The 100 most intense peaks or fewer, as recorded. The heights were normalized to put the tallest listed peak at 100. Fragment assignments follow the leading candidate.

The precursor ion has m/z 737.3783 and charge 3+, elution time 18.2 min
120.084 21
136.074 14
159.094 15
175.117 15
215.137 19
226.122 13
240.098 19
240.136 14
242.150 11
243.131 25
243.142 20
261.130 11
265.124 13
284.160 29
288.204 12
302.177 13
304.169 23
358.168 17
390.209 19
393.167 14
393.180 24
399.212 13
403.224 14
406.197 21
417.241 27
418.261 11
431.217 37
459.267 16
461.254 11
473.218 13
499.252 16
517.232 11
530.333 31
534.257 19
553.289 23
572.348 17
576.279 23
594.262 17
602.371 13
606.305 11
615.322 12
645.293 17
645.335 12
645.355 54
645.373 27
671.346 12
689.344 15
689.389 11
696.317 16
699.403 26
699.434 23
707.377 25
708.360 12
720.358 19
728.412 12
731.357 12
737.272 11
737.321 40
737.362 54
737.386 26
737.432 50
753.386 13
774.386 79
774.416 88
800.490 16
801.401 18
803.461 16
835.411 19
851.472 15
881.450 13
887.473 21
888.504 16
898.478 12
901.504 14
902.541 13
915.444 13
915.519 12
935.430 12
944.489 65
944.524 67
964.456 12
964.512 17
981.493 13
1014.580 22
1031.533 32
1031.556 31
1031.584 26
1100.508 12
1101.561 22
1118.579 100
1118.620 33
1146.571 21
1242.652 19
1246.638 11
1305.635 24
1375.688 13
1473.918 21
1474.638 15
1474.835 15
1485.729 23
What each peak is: 175.117 -> y(1) +R, 417.241 -> y(3) +LE, 530.333 -> y(4) +I, 645.355 -> y(5) +D, 774.386 -> y(6) +E, 887.473 -> y(7) +L, 944.489 -> y(8) +G, 1031.533 -> y(9) +S, 1118.579 -> y(10) +S, 1246.638 -> y(11) +Q, 1375.688 -> y(12) +E, 302.177 -> b(3) +STI, 431.217 -> b(4) +E, 835.411 -> b(7) +YLQ, 964.456 -> b(8) +E, 1101.561 -> y(10)-NH3, 1485.729 -> y(13)-H2O, 881.450 -> y(15)-H2O²⁺, 284.160 -> b(3)-H2O, 689.344 -> b(6)-H2O, 731.357 -> p-H2O³⁺, 737.362 -> p³⁺, 406.197 -> int(IEY), 499.252 -> int(LQEQ), 534.257 -> int(EYLQ), 136.074 -> Imm-Y
Top hit: STIEYLQEQSSGLEDILER
P(correct): 90%
Elemental formula: C94H152N24O37
Precursor mass error: +17.2 ppm
Bond coverage: 13 of 18
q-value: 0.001
Neutral mass: 2209.113 Da
Stretches of unproven order: S1-I3, Y5-Q7, L17-E18

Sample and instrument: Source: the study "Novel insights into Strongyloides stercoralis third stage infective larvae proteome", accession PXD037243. The sample under study is from Strongyloides stercoralis. Recorded for this sample: material: infective third-stage larvae (iL3); time: 3 days agar plate culture; extract: RapiGest SF in TEAB lysate, tryptic digest. Peptides were generated by digestion with trypsin. MS used: TripleTOF 5600.